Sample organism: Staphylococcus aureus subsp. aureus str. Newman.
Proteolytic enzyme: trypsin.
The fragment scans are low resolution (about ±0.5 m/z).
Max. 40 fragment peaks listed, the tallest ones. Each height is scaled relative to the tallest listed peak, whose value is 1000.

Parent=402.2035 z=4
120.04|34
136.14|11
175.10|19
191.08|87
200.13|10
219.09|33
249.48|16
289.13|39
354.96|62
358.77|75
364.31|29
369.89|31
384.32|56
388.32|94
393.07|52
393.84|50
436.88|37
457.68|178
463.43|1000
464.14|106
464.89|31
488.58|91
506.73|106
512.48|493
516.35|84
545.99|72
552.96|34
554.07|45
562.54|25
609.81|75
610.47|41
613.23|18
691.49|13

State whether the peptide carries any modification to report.
No reportable modification.

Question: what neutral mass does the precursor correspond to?
A neutral mass of 1604.785 Da follows from (m/z − 1.00728) × 4.

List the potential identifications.
1. AFYTHGHLYQVNR - 99%

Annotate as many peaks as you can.
120.04  immonium F
136.14  immonium Y
175.10  y1
191.08  a2
219.09  b2
289.13  y2
388.32  y3
457.68  y11-H2O+++ or y11-NH3+++
463.43  y11+++
464.14  b8++
512.48  y12+++
516.35  y4
545.99  b9++
562.54  y9++
609.81  b10++

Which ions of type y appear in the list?
y1, y2, y3, y4, y9, y11 and y12.

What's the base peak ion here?
mz=463.43; ion=y11+++; description=the last 11 residues (YTHGHLYQVNR), charge 3+

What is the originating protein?
Phosphoesterase (NWMN_1065, A0A0H3K885), residues 74 to 86.

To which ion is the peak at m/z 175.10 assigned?
You are looking at y1 at m/z 175.10, which corresponds to the last residue (R), charge 1+.